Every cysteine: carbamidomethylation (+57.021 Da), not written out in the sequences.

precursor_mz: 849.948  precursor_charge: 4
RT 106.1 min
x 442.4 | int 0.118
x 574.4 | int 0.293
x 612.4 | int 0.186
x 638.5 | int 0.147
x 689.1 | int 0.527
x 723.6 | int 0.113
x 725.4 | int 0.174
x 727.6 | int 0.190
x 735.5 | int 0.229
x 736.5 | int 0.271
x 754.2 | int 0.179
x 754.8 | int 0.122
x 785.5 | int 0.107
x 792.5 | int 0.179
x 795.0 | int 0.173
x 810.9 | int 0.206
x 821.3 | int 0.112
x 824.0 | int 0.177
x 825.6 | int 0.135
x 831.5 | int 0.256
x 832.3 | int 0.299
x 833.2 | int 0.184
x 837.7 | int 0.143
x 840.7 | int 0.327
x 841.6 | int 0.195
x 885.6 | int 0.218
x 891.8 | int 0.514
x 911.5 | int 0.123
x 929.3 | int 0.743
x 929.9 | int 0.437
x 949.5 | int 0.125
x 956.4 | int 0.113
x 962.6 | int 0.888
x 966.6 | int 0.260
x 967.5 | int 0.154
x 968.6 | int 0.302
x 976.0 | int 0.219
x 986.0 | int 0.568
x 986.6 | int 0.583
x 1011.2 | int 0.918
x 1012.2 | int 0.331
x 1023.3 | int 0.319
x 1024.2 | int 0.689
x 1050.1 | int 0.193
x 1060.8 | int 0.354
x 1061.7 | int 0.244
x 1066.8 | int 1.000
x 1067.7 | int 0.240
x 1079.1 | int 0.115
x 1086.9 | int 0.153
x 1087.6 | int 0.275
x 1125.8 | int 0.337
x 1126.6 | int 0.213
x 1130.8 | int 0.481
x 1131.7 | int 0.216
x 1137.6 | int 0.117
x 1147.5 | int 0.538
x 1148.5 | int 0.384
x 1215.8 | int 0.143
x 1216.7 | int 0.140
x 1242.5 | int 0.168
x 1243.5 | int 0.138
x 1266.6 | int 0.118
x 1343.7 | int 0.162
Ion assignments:
| m/z | ion |
|---|---|
| 442.4 | b4 |
| 574.4 | y9(2+) |
| 612.4 | b6 |
| 638.5 | y10(2+) |
| 689.1 | y11(2+) |
| 725.4 | b7 |
| 735.5 | y5 |
| 754.2 | y20(3+) |
| 795.0 | y13(2+) |
| 840.7 | b17(2+) |
| 891.8 | y24(3+) |
| 929.3 | y25(3+) |
| 949.5 | y7 |
| 966.6 | y16(2+) |
| 986.0 | y27(3+) |
| 1011.2 | b20(2+) |
| 1023.3 | y17(2+) |
| 1066.8 | y29(3+) |
| 1125.8 | b22(2+) |
| 1130.8 | y20(2+) |
| 1137.6 | b11 |
| 1147.5 | y9 |
| 1148.5 | y9 isotope |
| 1215.8 | y22(2+) or b24-H2O(2+) |
Suggested sequence: AKELAVLNQGLSGALTNKPDTKPTVDFDYYK
ID confidence: secure
Close rivals: none
Modified residues: none
Chemical formula: C153H242N38O49
Backbone bonds with an ion: 14 of 30
Precursor neutral mass: 3395.763 Da
Residues the ladder does not order: A1-K2, E3-L4, A5-V6, N8-L11, S12-A14, T16-N17, P19-D20, P23-T24, V25-D26, F27-K31

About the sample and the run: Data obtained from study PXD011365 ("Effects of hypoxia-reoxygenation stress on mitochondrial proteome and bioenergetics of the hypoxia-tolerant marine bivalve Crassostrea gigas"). Origin (species): Magallana gigas. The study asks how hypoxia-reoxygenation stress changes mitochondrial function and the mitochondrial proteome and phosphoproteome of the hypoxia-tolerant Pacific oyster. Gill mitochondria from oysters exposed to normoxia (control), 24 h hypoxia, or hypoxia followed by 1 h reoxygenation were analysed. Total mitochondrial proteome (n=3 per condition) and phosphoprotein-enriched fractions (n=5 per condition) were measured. Digestion: trypsin. Which fragmentation method? CID. Expect fragment mass errors of up to 0.5 m/z.